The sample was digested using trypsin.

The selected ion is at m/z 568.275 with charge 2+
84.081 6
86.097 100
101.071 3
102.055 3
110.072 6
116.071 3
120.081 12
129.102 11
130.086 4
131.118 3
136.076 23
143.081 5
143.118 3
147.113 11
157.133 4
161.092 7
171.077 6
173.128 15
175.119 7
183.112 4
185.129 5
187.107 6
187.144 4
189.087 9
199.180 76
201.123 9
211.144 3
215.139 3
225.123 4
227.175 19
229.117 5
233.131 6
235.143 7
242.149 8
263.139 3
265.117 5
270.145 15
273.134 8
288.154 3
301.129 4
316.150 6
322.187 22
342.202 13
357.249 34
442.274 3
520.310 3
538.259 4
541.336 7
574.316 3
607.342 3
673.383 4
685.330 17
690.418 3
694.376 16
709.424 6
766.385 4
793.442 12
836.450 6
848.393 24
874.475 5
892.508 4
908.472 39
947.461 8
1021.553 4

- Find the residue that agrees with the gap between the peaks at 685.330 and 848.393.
  Difference 163.063, in line with tyrosine (Y) (residue mass 163.063).

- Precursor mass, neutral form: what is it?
  From (m/z − 1.00728) × 2 we get 1134.535 Da.

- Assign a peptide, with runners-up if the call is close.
  STVYFTDFR
Match probability: 99%
Next best: none found

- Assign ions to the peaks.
  m/z 120.081: F immonium
m/z 136.076: Y immonium
m/z 161.092: a2
m/z 171.077: b2-H2O
m/z 175.119: y1
m/z 189.087: b2
m/z 270.145: b3-H2O
m/z 288.154: b3
m/z 322.187: y2
m/z 538.259: y4
m/z 685.330: y5
m/z 848.393: y6
m/z 947.461: y7